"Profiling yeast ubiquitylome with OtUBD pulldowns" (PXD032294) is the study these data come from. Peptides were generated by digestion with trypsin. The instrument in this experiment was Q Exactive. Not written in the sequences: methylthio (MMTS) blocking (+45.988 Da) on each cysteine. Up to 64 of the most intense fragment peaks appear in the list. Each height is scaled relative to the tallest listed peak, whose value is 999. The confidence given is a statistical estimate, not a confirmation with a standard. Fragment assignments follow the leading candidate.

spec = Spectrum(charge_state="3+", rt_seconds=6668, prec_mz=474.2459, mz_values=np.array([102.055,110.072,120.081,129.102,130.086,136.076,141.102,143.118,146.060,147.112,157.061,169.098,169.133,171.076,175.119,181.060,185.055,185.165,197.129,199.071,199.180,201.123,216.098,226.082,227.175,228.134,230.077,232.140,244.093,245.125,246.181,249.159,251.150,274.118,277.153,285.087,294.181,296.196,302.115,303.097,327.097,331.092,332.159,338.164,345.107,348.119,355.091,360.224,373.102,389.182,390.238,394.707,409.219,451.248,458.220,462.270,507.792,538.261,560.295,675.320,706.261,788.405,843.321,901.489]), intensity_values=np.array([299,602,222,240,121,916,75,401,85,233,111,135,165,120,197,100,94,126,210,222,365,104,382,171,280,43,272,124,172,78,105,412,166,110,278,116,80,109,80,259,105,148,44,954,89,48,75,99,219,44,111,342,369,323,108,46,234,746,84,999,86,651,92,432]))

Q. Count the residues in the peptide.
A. Number of residues: 11.

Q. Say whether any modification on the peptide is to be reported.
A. No, none.

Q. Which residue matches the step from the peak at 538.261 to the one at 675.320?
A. A gap of 137.059 fits histidine (H), residue mass 137.059.

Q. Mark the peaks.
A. 675.320 is y5, 338.164 is y5++, 136.076 is Imm-Y, 538.261 is y4, 788.405 is y6, 110.072 is Imm-H, 901.489 is y7, 249.159 is YI-CO internal, 216.098 is a2, 409.219 is y3, 199.180 is IL-CO internal, 394.707 is y6++, 451.248 is y7++, 102.055 is Imm-E, 227.175 is IL internal, 277.153 is YI internal, 507.792 is y8++, 120.081 is Imm-F, 175.119 is y1, 244.093 is b2, 226.082 is b2-H2O, 251.150 is LH internal, 390.238 is YIL internal, 245.125 is y2-NH3

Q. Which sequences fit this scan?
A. NEYILLHEFSR [99%]

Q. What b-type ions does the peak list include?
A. b2.

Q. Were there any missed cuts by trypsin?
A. No missed sites.

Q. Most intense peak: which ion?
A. m/z 675.320 is identified as y5, representing the last 5 residues (HEFSR), charge 1+.